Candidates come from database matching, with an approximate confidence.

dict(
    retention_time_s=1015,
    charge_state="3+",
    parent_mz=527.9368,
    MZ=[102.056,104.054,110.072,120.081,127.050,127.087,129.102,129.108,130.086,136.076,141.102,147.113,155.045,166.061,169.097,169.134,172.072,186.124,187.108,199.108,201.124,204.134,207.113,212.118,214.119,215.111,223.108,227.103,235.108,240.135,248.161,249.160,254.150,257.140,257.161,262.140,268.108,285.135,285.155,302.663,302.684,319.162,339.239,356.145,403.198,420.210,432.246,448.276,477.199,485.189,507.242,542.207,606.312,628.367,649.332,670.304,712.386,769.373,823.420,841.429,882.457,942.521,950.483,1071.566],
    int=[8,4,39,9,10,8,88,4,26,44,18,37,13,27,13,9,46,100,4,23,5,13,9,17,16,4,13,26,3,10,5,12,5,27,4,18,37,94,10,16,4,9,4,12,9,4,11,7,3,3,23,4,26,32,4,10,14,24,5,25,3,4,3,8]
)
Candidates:
  FHPEEEGKPVGIDK: 0.99
Monoisotopic mass: 1580.7835 Da
Mass error: +3.2 ppm
Bonds covered: 7 of 13
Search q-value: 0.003
Peak identities:
147.113	y1
262.140	y2
432.246	y4
628.367	y6
942.521	y9
1071.566	y10
649.332	y12++
285.135	b2
129.102	y1-H2O
130.086	y1-NH3
257.140	a2
254.150	internal PVG
356.145	internal PEE
485.189	internal PEEE
542.207	internal PEEEG
670.304	internal PEEEGK
102.056	E immonium
110.072	H immonium
120.081	F immonium

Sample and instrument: Sample details: organism: mouse gut metagenome; material: faeces. The digestion used trypsin. Instrument = Q Exactive HF; fragmentation = HCD.